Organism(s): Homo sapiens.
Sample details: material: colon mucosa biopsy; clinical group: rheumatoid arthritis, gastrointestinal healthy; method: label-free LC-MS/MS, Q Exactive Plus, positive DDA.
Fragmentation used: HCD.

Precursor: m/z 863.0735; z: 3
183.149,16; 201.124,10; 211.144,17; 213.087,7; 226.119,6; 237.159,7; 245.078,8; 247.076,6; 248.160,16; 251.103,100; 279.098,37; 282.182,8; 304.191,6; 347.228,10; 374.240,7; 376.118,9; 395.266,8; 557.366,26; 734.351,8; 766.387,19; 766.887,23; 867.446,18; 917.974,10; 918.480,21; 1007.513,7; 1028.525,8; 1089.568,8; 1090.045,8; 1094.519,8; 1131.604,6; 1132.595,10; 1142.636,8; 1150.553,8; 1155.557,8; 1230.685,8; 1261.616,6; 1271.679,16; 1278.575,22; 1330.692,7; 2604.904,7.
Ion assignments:
y2 248.160
y3 347.228
y5 557.366
y10 1142.636
y11 1271.679
y15(2+) 867.446
y16(2+) 917.974
b2 279.098
a2 251.103
int PI-CO 183.149
int VT 201.124
int PI 211.144
int QP 226.119
int DE 245.078
int MD 247.076
int MDE 376.118
Peptide call: DYMDEVTYGELEKEEAQPIVTK - 0.90
Mods: none
Formula: C113H175N25O42S
Error: -2.3 ppm
Intensity explained: 57%
Backbone bonds with an ion: 8 of 21
Protein match: Heterogeneous nuclear ribonucleoprotein U-like protein 2 (HNRNPUL2, Q1KMD3)
Protein positions: 603-624
Precursor neutral mass: 2586.199 Da
Residues the ladder does not order: D1-Y2, M3-V6, Y8-L11, K13-Q17, P18-I19, T21-K22